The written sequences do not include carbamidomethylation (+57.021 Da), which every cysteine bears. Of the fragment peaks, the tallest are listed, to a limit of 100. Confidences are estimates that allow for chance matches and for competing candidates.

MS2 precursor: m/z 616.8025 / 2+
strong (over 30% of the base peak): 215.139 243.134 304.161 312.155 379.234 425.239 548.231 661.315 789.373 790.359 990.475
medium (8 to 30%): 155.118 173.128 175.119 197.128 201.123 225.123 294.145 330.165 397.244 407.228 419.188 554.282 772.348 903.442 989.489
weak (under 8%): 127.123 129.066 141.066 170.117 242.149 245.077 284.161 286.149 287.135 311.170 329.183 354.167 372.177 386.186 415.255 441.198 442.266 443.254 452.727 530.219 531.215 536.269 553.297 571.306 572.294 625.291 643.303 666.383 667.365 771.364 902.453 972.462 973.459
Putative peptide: ELSIQ(deam)IEDER (prob. 90%) or ELSIQIEDER with an M+1 precursor (prob. 10%)
The extra dalton could be deamidation or an isotope peak.
Chemical formula: C51H85N13O22 | Theoretical neutral mass: 1231.5932 Da | Error: -2.2 ppm | Intensity explained: 75% | Taxon: Homo sapiens | Neutral mass: 1231.590 Da
Matched peaks under the best match:
| m/z | ion |
|---|---|
| 175.12 | y(1)+ |
| 304.16 | y(2)+ |
| 419.19 | y(3)+ |
| 548.23 | y(4)+ |
| 661.32 | y(5)+ |
| 790.36 | y(6)+ |
| 903.44 | y(7)+ |
| 990.48 | y(8)+ |
| 243.13 | b(2)+ |
| 330.17 | b(3)+ |
| 443.25 | b(4)+ |
| 572.29 | b(5)+ |
| 286.15 | y(2)-H2O+ |
| 287.14 | y(2)-NH3+ |
| 530.22 | y(4)-H2O+ |
| 643.30 | y(5)-H2O+ |
| 772.35 | y(6)-H2O+ |
| 972.46 | y(8)-H2O+ |
| 225.12 | b(2)-H2O+ |
| 312.16 | b(3)-H2O+ |
| 425.24 | b(4)-H2O+ |
| 554.28 | b(5)-H2O+ |
| 667.37 | b(6)-H2O+ |
| 215.14 | a(2)+ |
| 415.26 | a(4)+ |
| 173.13 | LS-CO internal |
| 201.12 | LS internal |
| 245.08 | ED internal |
| 354.17 | Q(deam)IE-H2O internal |
| 372.18 | Q(deam)IE internal |
| 973.46 | y(8)-H2O+ M+1 |

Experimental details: The sample under study is from Homo sapiens. Proteins were cut into peptides with trypsin. Fragmentation was done with HCD.